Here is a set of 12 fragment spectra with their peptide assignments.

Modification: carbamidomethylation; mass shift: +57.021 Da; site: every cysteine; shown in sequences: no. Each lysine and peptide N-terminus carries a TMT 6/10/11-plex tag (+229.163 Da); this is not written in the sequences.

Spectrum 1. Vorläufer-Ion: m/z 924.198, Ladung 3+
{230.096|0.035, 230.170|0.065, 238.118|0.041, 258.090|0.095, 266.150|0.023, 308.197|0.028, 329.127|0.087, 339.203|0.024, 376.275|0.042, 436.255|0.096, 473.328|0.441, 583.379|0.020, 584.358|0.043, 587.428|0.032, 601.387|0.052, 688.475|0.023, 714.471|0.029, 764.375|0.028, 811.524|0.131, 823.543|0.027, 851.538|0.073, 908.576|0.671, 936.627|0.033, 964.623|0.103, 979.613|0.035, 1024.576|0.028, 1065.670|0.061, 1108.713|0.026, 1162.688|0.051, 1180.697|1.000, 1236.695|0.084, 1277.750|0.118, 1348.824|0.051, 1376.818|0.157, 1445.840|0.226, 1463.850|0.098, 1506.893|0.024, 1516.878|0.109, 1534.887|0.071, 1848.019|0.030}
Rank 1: KTYITDPVSAPCAPPLQPK
P(correct): 0.99
Cleavages seen: 17 of 18
Species: Homo sapiens
Neutral mass: 2769.572 Da
Labelled peaks:
{230.096|0.035 "internal PC-CO", 230.170|0.065 "cleaved tag", 238.118|0.041 "?", 258.090|0.095 "internal PC", 266.150|0.023 "internal APP", 308.197|0.028 "internal PPL", 329.127|0.087 "internal APC", 339.203|0.024 "internal PLQ", 376.275|0.042 "y1", 436.255|0.096 "internal PPLQ", 473.328|0.441 "y2", 583.379|0.020 "y3-H2O", 584.358|0.043 "y3-NH3", 587.428|0.032 "b1", 601.387|0.052 "y3", 688.475|0.023 "b2", 714.471|0.029 "y4", 764.375|0.028 "?", 811.524|0.131 "y5", 823.543|0.027 "a3", 851.538|0.073 "b3", 908.576|0.671 "y6", 936.627|0.033 "a4", 964.623|0.103 "b4", 979.613|0.035 "y7", 1024.576|0.028 "?", 1065.670|0.061 "b5", 1108.713|0.026 "?", 1162.688|0.051 "b6-H2O", 1180.697|1.000 "b6", 1236.695|0.084 "y9", 1277.750|0.118 "b7", 1348.824|0.051 "a8", 1376.818|0.157 "b8", 1445.840|0.226 "b9-H2O", 1463.850|0.098 "b9", 1506.893|0.024 "a10", 1516.878|0.109 "b10-H2O", 1534.887|0.071 "b10", 1848.019|0.030 "?"}

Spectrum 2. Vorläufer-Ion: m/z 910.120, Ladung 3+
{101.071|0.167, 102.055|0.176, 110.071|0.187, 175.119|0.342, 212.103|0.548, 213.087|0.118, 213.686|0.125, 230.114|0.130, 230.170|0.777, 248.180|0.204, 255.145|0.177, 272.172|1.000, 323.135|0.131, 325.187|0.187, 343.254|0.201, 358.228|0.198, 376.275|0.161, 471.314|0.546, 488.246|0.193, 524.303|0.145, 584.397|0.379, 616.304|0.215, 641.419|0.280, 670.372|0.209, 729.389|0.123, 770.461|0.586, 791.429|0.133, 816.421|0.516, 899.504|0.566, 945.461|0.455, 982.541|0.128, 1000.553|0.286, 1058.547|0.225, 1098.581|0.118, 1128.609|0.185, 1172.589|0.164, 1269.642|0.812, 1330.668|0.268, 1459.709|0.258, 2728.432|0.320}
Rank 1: LQLGEETQSDEPNLESLQSEPR
P(correct): 0.99
Cleavages seen: 19 of 21
Species: Homo sapiens
Neutral mass: 2727.338 Da
Labelled peaks:
{101.071|0.167 "imm. Q", 102.055|0.176 "imm. E", 110.071|0.187 "?", 175.119|0.342 "y1", 212.103|0.548 "internal PN", 213.087|0.118 "?", 213.686|0.125 "?", 230.114|0.130 "internal TQ", 230.170|0.777 "cleaved tag", 248.180|0.204 "?", 255.145|0.177 "y2-NH3", 272.172|1.000 "y2", 323.135|0.131 "?", 325.187|0.187 "internal PNL", 343.254|0.201 "b1", 358.228|0.198 "?", 376.275|0.161 "?", 471.314|0.546 "b2", 488.246|0.193 "y4", 524.303|0.145 "?", 584.397|0.379 "b3", 616.304|0.215 "y5", 641.419|0.280 "b4", 670.372|0.209 "?", 729.389|0.123 "y6", 770.461|0.586 "b5", 791.429|0.133 "?", 816.421|0.516 "y7", 899.504|0.566 "b6", 945.461|0.455 "y8", 982.541|0.128 "b7-H2O", 1000.553|0.286 "b7", 1058.547|0.225 "y9", 1098.581|0.118 "?", 1128.609|0.185 "b8", 1172.589|0.164 "y10", 1269.642|0.812 "y11", 1330.668|0.268 "b10", 1459.709|0.258 "b11", 2728.432|0.320 "?"}

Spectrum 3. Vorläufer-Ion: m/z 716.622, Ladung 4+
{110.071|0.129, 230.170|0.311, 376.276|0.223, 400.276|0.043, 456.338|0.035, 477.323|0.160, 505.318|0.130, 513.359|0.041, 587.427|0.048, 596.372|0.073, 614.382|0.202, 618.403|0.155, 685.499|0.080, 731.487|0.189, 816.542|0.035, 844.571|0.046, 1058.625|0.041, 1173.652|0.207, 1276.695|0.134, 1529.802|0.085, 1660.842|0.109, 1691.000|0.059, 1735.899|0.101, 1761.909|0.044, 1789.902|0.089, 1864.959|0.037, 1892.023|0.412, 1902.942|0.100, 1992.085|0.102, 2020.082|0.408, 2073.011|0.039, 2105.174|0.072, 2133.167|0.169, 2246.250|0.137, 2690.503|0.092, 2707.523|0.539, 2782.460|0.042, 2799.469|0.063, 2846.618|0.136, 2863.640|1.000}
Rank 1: LLEGEESRLESGMQNM[Oxidation]SIHTK
P(correct): 0.85
Other possibilities: LLEGEESRLESGM[Oxidation]QNMSIHTK 0.05
Cleavages seen: 7 of 20
Species: Homo sapiens
Neutral mass: 2862.459 Da
Labelled peaks, taking the likeliest candidate:
{110.071|0.129 "imm. H", 230.170|0.311 "cleaved tag", 376.276|0.223 "y1", 400.276|0.043 "?", 456.338|0.035 "b2", 477.323|0.160 "y2", 505.318|0.130 "?", 513.359|0.041 "?", 587.427|0.048 "?", 596.372|0.073 "y3-H2O", 614.382|0.202 "y3", 618.403|0.155 "?", 685.499|0.080 "?", 731.487|0.189 "?", 816.542|0.035 "?", 844.571|0.046 "?", 1058.625|0.041 "?", 1173.652|0.207 "?", 1276.695|0.134 "?", 1529.802|0.085 "b12", 1660.842|0.109 "b13", 1691.000|0.059 "?", 1735.899|0.101 "?", 1761.909|0.044 "?", 1789.902|0.089 "?", 1864.959|0.037 "?", 1892.023|0.412 "?", 1902.942|0.100 "b15", 1992.085|0.102 "?", 2020.082|0.408 "?", 2073.011|0.039 "b17-CH4SO", 2105.174|0.072 "?", 2133.167|0.169 "?", 2246.250|0.137 "?", 2690.503|0.092 "?", 2707.523|0.539 "?", 2782.460|0.042 "?", 2799.469|0.063 "?", 2846.618|0.136 "?", 2863.640|1.000 "?"}

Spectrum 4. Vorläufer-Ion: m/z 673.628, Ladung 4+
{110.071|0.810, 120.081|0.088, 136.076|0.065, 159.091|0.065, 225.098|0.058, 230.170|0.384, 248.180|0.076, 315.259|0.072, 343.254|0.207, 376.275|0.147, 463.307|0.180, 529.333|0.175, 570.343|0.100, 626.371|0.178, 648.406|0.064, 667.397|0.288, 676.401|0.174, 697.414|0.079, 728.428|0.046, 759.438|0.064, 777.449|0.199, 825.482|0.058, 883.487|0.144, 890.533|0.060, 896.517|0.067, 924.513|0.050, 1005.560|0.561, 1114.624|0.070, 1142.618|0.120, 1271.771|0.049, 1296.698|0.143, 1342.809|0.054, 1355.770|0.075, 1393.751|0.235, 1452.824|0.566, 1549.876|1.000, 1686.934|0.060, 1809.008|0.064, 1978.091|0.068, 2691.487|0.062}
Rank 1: LWFTLDHPPKDWAYSK
P(correct): 0.99
Cleavages seen: 14 of 15
Species: Homo sapiens
Neutral mass: 2690.483 Da
Labelled peaks:
{110.071|0.810 "imm. H", 120.081|0.088 "imm. F", 136.076|0.065 "imm. Y", 159.091|0.065 "imm. W", 225.098|0.058 "?", 230.170|0.384 "cleaved tag", 248.180|0.076 "?", 315.259|0.072 "a1", 343.254|0.207 "b1", 376.275|0.147 "y1", 463.307|0.180 "y2", 529.333|0.175 "b2", 570.343|0.100 "internal PKD", 626.371|0.178 "y3", 648.406|0.064 "a3", 667.397|0.288 "internal PPKD", 676.401|0.174 "b3", 697.414|0.079 "y4", 728.428|0.046 "?", 759.438|0.064 "b4-H2O", 777.449|0.199 "b4", 825.482|0.058 "?", 883.487|0.144 "y5", 890.533|0.060 "b5", 896.517|0.067 "?", 924.513|0.050 "internal PPKDWA", 1005.560|0.561 "b6", 1114.624|0.070 "a7", 1142.618|0.120 "b7", 1271.771|0.049 "?", 1296.698|0.143 "?", 1342.809|0.054 "?", 1355.770|0.075 "y7", 1393.751|0.235 "?", 1452.824|0.566 "y8", 1549.876|1.000 "y9", 1686.934|0.060 "y10", 1809.008|0.064 "b11", 1978.091|0.068 "?", 2691.487|0.062 "precursor"}

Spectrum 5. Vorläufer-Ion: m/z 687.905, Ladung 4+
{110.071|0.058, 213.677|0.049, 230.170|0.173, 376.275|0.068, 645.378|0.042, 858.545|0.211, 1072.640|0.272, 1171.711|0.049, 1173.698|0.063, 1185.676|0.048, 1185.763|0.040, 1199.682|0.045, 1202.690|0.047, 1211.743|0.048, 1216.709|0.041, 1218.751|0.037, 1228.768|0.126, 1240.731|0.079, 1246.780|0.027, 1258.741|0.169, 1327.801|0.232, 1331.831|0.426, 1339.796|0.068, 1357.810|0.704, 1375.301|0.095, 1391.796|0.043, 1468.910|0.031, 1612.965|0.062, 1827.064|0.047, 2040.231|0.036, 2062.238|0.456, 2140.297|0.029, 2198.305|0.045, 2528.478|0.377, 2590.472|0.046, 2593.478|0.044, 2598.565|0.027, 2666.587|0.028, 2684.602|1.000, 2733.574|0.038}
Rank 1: VKGDVDVSVPKVEGEM[Oxidation]K
P(correct): 0.90
Cleavages seen: 7 of 16
Species: Homo sapiens
Neutral mass: 2747.591 Da
Labelled peaks:
{110.071|0.058 "?", 213.677|0.049 "?", 230.170|0.173 "cleaved tag", 376.275|0.068 "y1", 645.378|0.042 "y4-CH4SO", 858.545|0.211 "b4", 1072.640|0.272 "b6", 1171.711|0.049 "b7", 1173.698|0.063 "?", 1185.676|0.048 "?", 1185.763|0.040 "?", 1199.682|0.045 "?", 1202.690|0.047 "?", 1211.743|0.048 "?", 1216.709|0.041 "?", 1218.751|0.037 "?", 1228.768|0.126 "?", 1240.731|0.079 "b8-H2O", 1246.780|0.027 "?", 1258.741|0.169 "b8", 1327.801|0.232 "y8-CH4SO", 1331.831|0.426 "?", 1339.796|0.068 "b9-H2O", 1357.810|0.704 "b9", 1375.301|0.095 "?", 1391.796|0.043 "y8", 1468.910|0.031 "?", 1612.965|0.062 "y11-CH4SO", 1827.064|0.047 "y13-CH4SO", 2040.231|0.036 "b13", 2062.238|0.456 "?", 2140.297|0.029 "?", 2198.305|0.045 "?", 2528.478|0.377 "?", 2590.472|0.046 "?", 2593.478|0.044 "?", 2598.565|0.027 "?", 2666.587|0.028 "?", 2684.602|1.000 "?", 2733.574|0.038 "?"}

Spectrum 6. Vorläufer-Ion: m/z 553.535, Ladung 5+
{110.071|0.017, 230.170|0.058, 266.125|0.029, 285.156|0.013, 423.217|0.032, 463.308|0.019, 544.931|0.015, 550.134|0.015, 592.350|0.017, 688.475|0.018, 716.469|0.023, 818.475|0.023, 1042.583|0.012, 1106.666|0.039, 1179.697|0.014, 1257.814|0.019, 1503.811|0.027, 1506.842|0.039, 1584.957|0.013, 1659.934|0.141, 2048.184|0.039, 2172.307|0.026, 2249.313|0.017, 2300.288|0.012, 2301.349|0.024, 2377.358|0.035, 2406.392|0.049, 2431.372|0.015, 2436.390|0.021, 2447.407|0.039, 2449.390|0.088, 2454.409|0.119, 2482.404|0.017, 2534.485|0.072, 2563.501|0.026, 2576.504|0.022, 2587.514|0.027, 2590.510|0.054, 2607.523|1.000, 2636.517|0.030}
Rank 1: EKPSKPTEKTEESK
P(correct): 0.90
Cleavages seen: 5 of 13
Species: Homo sapiens
Neutral mass: 2762.639 Da
Labelled peaks:
{110.071|0.017 "?", 230.170|0.058 "cleaved tag", 266.125|0.029 "?", 285.156|0.013 "?", 423.217|0.032 "?", 463.308|0.019 "y2", 544.931|0.015 "?", 550.134|0.015 "precursor-NH3^5", 592.350|0.017 "y3", 688.475|0.018 "a2", 716.469|0.023 "b2", 818.475|0.023 "?", 1042.583|0.012 "?", 1106.666|0.039 "?", 1179.697|0.014 "y6", 1257.814|0.019 "b5", 1503.811|0.027 "?", 1506.842|0.039 "y9", 1584.957|0.013 "b8", 1659.934|0.141 "?", 2048.184|0.039 "y12", 2172.307|0.026 "b11", 2249.313|0.017 "?", 2300.288|0.012 "?", 2301.349|0.024 "b12", 2377.358|0.035 "?", 2406.392|0.049 "?", 2431.372|0.015 "?", 2436.390|0.021 "?", 2447.407|0.039 "?", 2449.390|0.088 "?", 2454.409|0.119 "?", 2482.404|0.017 "?", 2534.485|0.072 "?", 2563.501|0.026 "?", 2576.504|0.022 "?", 2587.514|0.027 "?", 2590.510|0.054 "?", 2607.523|1.000 "?", 2636.517|0.030 "?"}

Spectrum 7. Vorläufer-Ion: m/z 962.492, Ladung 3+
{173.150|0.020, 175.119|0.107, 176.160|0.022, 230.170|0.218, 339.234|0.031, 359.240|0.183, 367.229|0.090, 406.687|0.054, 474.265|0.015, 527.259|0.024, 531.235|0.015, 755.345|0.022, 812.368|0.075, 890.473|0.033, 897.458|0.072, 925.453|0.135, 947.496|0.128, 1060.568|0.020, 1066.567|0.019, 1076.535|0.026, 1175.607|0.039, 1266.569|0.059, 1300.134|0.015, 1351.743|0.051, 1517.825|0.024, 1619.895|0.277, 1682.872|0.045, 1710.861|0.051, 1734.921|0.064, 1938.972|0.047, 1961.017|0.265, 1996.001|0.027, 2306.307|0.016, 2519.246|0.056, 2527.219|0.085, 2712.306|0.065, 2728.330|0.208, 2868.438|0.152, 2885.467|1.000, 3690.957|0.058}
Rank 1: HCNNGIPEDSKVEGPAFTDAIR
P(correct): 0.99
Cleavages seen: 14 of 21
Species: Homo sapiens
Neutral mass: 2884.454 Da
Labelled peaks:
{173.150|0.020 "?", 175.119|0.107 "y1", 176.160|0.022 "?", 230.170|0.218 "cleaved tag", 339.234|0.031 "a1", 359.240|0.183 "y3", 367.229|0.090 "b1", 406.687|0.054 "b5^2", 474.265|0.015 "y4", 527.259|0.024 "b2", 531.235|0.015 "?", 755.345|0.022 "b4", 812.368|0.075 "b5", 890.473|0.033 "y8", 897.458|0.072 "a6", 925.453|0.135 "b6", 947.496|0.128 "y9", 1060.568|0.020 "?", 1066.567|0.019 "?", 1076.535|0.026 "y10", 1175.607|0.039 "y11", 1266.569|0.059 "b9", 1300.134|0.015 "?", 1351.743|0.051 "?", 1517.825|0.024 "?", 1619.895|0.277 "y13", 1682.872|0.045 "a11", 1710.861|0.051 "b11", 1734.921|0.064 "y14", 1938.972|0.047 "b13", 1961.017|0.265 "y16", 1996.001|0.027 "b14", 2306.307|0.016 "?", 2519.246|0.056 "y21", 2527.219|0.085 "b19", 2712.306|0.065 "?", 2728.330|0.208 "?", 2868.438|0.152 "?", 2885.467|1.000 "precursor", 3690.957|0.058 "?"}

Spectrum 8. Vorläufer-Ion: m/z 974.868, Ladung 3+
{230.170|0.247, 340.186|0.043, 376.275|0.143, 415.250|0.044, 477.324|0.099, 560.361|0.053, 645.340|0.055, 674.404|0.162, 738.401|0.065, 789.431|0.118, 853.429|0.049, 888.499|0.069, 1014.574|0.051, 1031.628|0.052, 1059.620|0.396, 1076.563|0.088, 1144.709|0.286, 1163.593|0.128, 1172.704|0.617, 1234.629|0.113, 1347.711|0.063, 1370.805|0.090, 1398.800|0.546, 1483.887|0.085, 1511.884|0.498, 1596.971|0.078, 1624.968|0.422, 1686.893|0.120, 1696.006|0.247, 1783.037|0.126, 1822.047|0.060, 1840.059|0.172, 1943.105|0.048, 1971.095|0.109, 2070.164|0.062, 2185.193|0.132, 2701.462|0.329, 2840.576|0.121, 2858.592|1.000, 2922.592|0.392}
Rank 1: GQTEGKIPELLASGMVDNM[Oxidation]TK
P(correct): 0.99
Cleavages seen: 15 of 20
Species: Homo sapiens
Neutral mass: 2921.582 Da
Labelled peaks:
{230.170|0.247 "cleaved tag", 340.186|0.043 "internal IPE", 376.275|0.143 "y1", 415.250|0.044 "b2", 477.324|0.099 "y2", 560.361|0.053 "y3-CH4SO", 645.340|0.055 "b4", 674.404|0.162 "y4-CH4SO", 738.401|0.065 "y4", 789.431|0.118 "y5-CH4SO", 853.429|0.049 "y5", 888.499|0.069 "y6-CH4SO", 1014.574|0.051 "?", 1031.628|0.052 "a6", 1059.620|0.396 "b6", 1076.563|0.088 "y8-CH4SO", 1144.709|0.286 "a7", 1163.593|0.128 "y9-CH4SO", 1172.704|0.617 "b7", 1234.629|0.113 "y10-CH4SO", 1347.711|0.063 "y11-CH4SO", 1370.805|0.090 "a9", 1398.800|0.546 "b9", 1483.887|0.085 "a10", 1511.884|0.498 "b10", 1596.971|0.078 "a11", 1624.968|0.422 "b11", 1686.893|0.120 "y14-CH4SO", 1696.006|0.247 "b12", 1783.037|0.126 "b13", 1822.047|0.060 "b14-H2O", 1840.059|0.172 "b14", 1943.105|0.048 "a15", 1971.095|0.109 "b15", 2070.164|0.062 "b16", 2185.193|0.132 "b17", 2701.462|0.329 "?", 2840.576|0.121 "?", 2858.592|1.000 "?", 2922.592|0.392 "precursor"}

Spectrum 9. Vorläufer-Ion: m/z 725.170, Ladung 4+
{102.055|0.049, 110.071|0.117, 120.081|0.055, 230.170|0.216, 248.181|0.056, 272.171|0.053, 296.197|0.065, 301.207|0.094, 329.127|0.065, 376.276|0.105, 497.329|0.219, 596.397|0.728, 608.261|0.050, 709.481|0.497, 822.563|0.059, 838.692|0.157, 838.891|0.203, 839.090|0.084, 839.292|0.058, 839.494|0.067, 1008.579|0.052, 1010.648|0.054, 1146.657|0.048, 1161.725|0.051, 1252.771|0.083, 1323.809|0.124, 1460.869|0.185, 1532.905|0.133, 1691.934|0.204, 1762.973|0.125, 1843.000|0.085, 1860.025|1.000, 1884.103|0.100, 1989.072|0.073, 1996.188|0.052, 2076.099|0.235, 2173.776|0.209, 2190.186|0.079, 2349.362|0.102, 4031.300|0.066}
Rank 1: APVVLLSEPACAHALEALATLLRPR
P(correct): 0.99
Cleavages seen: 14 of 24
Species: Homo sapiens
Neutral mass: 2896.651 Da
Labelled peaks:
{102.055|0.049 "imm. E", 110.071|0.117 "imm. H", 120.081|0.055 "?", 230.170|0.216 "cleaved tag", 248.181|0.056 "?", 272.171|0.053 "y2", 296.197|0.065 "internal PVV", 301.207|0.094 "b1", 329.127|0.065 "internal PAC", 376.276|0.105 "?", 497.329|0.219 "b3", 596.397|0.728 "b4", 608.261|0.050 "internal PACAHA", 709.481|0.497 "b5", 822.563|0.059 "b6", 838.692|0.157 "?", 838.891|0.203 "?", 839.090|0.084 "?", 839.292|0.058 "?", 839.494|0.067 "?", 1008.579|0.052 "?", 1010.648|0.054 "y9", 1146.657|0.048 "?", 1161.725|0.051 "?", 1252.771|0.083 "y11", 1323.809|0.124 "y12", 1460.869|0.185 "y13", 1532.905|0.133 "?", 1691.934|0.204 "y15", 1762.973|0.125 "y16", 1843.000|0.085 "y17-NH3", 1860.025|1.000 "y17", 1884.103|0.100 "?", 1989.072|0.073 "y18", 1996.188|0.052 "?", 2076.099|0.235 "y19", 2173.776|0.209 "?", 2190.186|0.079 "?", 2349.362|0.102 "?", 4031.300|0.066 "?"}

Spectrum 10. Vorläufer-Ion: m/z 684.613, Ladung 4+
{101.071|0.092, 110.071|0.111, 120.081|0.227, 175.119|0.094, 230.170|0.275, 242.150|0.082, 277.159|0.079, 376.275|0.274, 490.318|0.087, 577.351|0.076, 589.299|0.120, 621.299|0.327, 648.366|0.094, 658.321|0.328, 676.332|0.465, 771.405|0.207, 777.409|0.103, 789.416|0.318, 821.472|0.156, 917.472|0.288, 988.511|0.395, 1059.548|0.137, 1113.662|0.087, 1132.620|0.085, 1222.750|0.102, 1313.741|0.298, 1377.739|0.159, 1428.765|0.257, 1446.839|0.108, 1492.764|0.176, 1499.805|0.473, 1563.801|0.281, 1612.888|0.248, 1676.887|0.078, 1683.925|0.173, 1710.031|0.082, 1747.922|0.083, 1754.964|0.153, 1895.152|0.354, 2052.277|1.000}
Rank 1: QCASLQAAIADAEQRGEM[Oxidation]ALK
P(correct): 0.99
Cleavages seen: 10 of 20
Species: Homo sapiens
Neutral mass: 2734.423 Da
Labelled peaks:
{101.071|0.092 "imm. Q", 110.071|0.111 "?", 120.081|0.227 "?", 175.119|0.094 "?", 230.170|0.275 "cleaved tag", 242.150|0.082 "?", 277.159|0.079 "?", 376.275|0.274 "y1", 490.318|0.087 "?", 577.351|0.076 "?", 589.299|0.120 "b3", 621.299|0.327 "?", 648.366|0.094 "?", 658.321|0.328 "b4-H2O", 676.332|0.465 "b4", 771.405|0.207 "b5-H2O", 777.409|0.103 "?", 789.416|0.318 "b5", 821.472|0.156 "?", 917.472|0.288 "b6", 988.511|0.395 "b7", 1059.548|0.137 "b8", 1113.662|0.087 "y8-CH4SO", 1132.620|0.085 "?", 1222.750|0.102 "?", 1313.741|0.298 "y10-CH4SO", 1377.739|0.159 "y10", 1428.765|0.257 "y11-CH4SO", 1446.839|0.108 "?", 1492.764|0.176 "y11", 1499.805|0.473 "y12-CH4SO", 1563.801|0.281 "y12", 1612.888|0.248 "y13-CH4SO", 1676.887|0.078 "y13", 1683.925|0.173 "y14-CH4SO", 1710.031|0.082 "?", 1747.922|0.083 "y14", 1754.964|0.153 "y15-CH4SO", 1895.152|0.354 "?", 2052.277|1.000 "?"}

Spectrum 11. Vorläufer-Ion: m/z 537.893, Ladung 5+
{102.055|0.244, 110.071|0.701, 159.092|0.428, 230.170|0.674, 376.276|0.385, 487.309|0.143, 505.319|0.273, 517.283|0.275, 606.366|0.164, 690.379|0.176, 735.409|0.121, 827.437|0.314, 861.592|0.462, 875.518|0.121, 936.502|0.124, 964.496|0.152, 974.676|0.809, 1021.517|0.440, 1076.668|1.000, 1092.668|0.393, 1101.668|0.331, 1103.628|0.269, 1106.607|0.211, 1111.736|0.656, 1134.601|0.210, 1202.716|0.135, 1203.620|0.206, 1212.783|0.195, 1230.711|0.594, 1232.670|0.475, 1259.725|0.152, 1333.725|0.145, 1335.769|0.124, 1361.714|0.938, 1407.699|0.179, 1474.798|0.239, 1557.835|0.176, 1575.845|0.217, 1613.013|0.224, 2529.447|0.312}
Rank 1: FGQGAHHGLSEGWKETEK
P(correct): 0.99
Cleavages seen: 12 of 17
Species: Homo sapiens
Neutral mass: 2684.429 Da
Labelled peaks:
{102.055|0.244 "imm. E", 110.071|0.701 "imm. H", 159.092|0.428 "imm. W", 230.170|0.674 "cleaved tag", 376.276|0.385 "y1", 487.309|0.143 "y2-H2O", 505.319|0.273 "y2", 517.283|0.275 "?", 606.366|0.164 "y3", 690.379|0.176 "b5", 735.409|0.121 "y4", 827.437|0.314 "b6", 861.592|0.462 "?", 875.518|0.121 "?", 936.502|0.124 "a7", 964.496|0.152 "b7", 974.676|0.809 "?", 1021.517|0.440 "b8", 1076.668|1.000 "?", 1092.668|0.393 "y5", 1101.668|0.331 "?", 1103.628|0.269 "?", 1106.607|0.211 "a9", 1111.736|0.656 "?", 1134.601|0.210 "b9", 1202.716|0.135 "?", 1203.620|0.206 "b10-H2O", 1212.783|0.195 "?", 1230.711|0.594 "?", 1232.670|0.475 "?", 1259.725|0.152 "?", 1333.725|0.145 "?", 1335.769|0.124 "y7", 1361.714|0.938 "?", 1407.699|0.179 "b12", 1474.798|0.239 "?", 1557.835|0.176 "?", 1575.845|0.217 "?", 1613.013|0.224 "?", 2529.447|0.312 "?"}

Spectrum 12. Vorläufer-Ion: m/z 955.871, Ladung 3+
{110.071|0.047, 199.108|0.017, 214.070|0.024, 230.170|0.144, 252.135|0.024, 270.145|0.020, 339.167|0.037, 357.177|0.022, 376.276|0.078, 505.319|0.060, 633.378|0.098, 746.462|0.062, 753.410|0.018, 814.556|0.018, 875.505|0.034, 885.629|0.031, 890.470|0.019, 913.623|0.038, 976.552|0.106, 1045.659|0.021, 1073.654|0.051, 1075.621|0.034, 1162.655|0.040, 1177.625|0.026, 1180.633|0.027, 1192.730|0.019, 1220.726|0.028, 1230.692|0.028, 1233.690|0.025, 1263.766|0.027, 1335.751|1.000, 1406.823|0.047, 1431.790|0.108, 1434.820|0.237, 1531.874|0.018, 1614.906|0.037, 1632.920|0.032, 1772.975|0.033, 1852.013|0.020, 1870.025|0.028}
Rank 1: GKLGVCFDVPTASVTEIQEK
P(correct): 0.99
Cleavages seen: 16 of 19
Species: Homo sapiens
Neutral mass: 2864.591 Da
Labelled peaks:
{110.071|0.047 "?", 199.108|0.017 "internal PT", 214.070|0.024 "?", 230.170|0.144 "cleaved tag", 252.135|0.024 "internal PTA-H2O", 270.145|0.020 "internal PTA", 339.167|0.037 "?", 357.177|0.022 "internal PTAS", 376.276|0.078 "y1", 505.319|0.060 "y2", 633.378|0.098 "y3", 746.462|0.062 "y4", 753.410|0.018 "?", 814.556|0.018 "b4", 875.505|0.034 "y5", 885.629|0.031 "a5", 890.470|0.019 "?", 913.623|0.038 "b5", 976.552|0.106 "y6", 1045.659|0.021 "a6", 1073.654|0.051 "b6", 1075.621|0.034 "y7", 1162.655|0.040 "y8", 1177.625|0.026 "?", 1180.633|0.027 "?", 1192.730|0.019 "a7", 1220.726|0.028 "b7", 1230.692|0.028 "?", 1233.690|0.025 "y9", 1263.766|0.027 "?", 1335.751|1.000 "b8", 1406.823|0.047 "a9", 1431.790|0.108 "y11", 1434.820|0.237 "b9", 1531.874|0.018 "b10", 1614.906|0.037 "b11-H2O", 1632.920|0.032 "b11", 1772.975|0.033 "b13-H2O", 1852.013|0.020 "?", 1870.025|0.028 "?"}

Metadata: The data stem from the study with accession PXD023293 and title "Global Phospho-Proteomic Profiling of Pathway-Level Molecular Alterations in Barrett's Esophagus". Origin (species): Homo sapiens. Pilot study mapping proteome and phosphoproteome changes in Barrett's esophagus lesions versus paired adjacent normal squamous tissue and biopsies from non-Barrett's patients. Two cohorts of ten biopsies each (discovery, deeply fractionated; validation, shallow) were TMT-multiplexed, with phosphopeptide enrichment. The protease here was trypsin. These spectra were measured on Q Exactive HF-X. Fragments with a clear isotope pattern were recalculated as singly charged ions.